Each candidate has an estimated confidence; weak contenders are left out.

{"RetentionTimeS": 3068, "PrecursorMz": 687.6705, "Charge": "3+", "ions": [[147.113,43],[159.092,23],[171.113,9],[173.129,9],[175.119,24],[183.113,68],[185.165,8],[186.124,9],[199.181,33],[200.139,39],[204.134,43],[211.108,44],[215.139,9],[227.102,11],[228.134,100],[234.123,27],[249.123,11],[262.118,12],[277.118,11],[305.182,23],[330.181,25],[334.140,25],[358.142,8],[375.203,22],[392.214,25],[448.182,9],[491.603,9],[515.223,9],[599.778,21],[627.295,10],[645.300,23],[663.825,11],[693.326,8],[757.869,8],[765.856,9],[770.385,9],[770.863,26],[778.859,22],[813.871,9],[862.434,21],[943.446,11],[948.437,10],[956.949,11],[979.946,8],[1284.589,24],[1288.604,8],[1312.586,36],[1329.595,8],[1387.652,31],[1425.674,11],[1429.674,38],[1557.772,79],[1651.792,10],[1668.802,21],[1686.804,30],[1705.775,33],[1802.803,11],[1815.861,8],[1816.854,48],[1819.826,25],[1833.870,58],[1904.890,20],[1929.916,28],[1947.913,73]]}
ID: INFEGIVGLAFPEMLSTGK + a calcium ion in place of two protons (+37.947 Da) (site open) (90%)
Organism: Plasmodium falciparum
Precursor neutral mass: 2059.990 Da
Labelled peaks:
* 147.113 = y1 +K
* 204.134 = y2 +G
* 305.182 = y3 +T
* 392.214 = y4 +S
* 1288.604 = y12
* 1387.652 = y13 +V
* 1557.772 = y15 +GI
* 1686.804 = y16 +E
* 1833.870 = y17 +F
* 1947.913 = y18 +N
* 228.134 = b2 +IN
* 375.203 = b3 +F
* 1425.674 = b13
* 186.124 = y2-18
* 515.223 = y9-18(2+)
* 770.385 = y15-18(2+)
* 1668.802 = y16-18
* 1815.861 = y17-18
* 1816.854 = y17-17
* 1929.916 = y18-18
* 211.108 = b2-17
* 1651.792 = b15-18
* 200.139 = a2
* 171.113 = internal GI
* 234.123 = internal NF-28
* 249.123 = internal FE-28
* 262.118 = internal NF
* 277.118 = internal FE
* 334.140 = internal FEG
* 448.182 = internal NFEG

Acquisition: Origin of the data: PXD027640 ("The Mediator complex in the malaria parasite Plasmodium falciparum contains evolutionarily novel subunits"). Species of origin: Plasmodium falciparum 3D7. Sample details: strain: 3D7; genotype: PfMed31 HA-tagged; treatment: bait: PfMed31-HA. Proteins were digested with trypsin. Acquisition instrument: Q Exactive.